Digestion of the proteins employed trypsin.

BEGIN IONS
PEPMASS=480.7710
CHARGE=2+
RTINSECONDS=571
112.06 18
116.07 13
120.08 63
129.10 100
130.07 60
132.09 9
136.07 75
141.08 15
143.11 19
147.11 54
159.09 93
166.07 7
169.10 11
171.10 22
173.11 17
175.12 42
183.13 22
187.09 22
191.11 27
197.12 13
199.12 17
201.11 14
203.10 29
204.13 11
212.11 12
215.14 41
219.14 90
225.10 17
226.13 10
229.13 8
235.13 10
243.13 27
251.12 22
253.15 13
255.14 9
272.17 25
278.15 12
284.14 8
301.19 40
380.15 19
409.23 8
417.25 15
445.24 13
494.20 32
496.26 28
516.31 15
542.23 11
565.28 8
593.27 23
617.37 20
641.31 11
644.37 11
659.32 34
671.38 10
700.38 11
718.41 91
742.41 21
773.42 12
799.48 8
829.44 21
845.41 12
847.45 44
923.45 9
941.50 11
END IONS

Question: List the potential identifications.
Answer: IETTVIER [very high]

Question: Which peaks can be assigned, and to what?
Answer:
175.12,y1
417.25,y3
516.31,y4
617.37,y5
718.41,y6
847.45,y7
243.13,b2
445.24,b4
829.44,y7-H2O
215.14,a2

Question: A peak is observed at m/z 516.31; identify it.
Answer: m/z 516.31 = y4; the last 4 residues (VIER), charge 1+.